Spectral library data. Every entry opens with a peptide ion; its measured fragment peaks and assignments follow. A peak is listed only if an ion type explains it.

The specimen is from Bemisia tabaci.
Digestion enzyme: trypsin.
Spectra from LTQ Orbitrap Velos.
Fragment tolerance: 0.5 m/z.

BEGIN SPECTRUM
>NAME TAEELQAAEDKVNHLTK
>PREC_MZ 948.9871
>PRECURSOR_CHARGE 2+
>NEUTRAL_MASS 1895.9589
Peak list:
526.20 <119> [b_5-H2O]
612.32 <313> [y_5]
711.41 <204> [y_6]
734.03 <417> [y_13 2+]
768.98 <405> [b_14 2+]
798.54 <366> [y_14 2+]
814.34 <184> [b_8]
825.53 <661> [b_15 2+]
839.46 <730> [y_7]
840.56 <247> [y_7 13C]
863.09 <450> [y_15 2+]
876.05 <494> [b_16 2+]
940.09 <999> [precursor-H2O 2+]
1058.29 <195> [b_10]
1083.40 <479> [y_9]
1084.44 <232> [y_9 13C]
1137.43 <206> [y_10-NH3]
1154.47 <784> [y_10]
1155.44 <418> [y_10 13C]
1207.49 <161> [y_11-H2O]
1225.48 <933> [y_11]
1226.50 <451> [y_11 13C]
1285.44 <345> [b_12]
1286.44 <196> [b_12 13C]
1353.52 <227> [y_12]
1354.55 <191> [y_12 13C]
1399.47 <228> [b_13]
1400.48 <122> [b_13 13C]
1536.50 <193> [b_14]
1537.51 <116> [b_14 13C]
END SPECTRUM
Chance of being right: 99%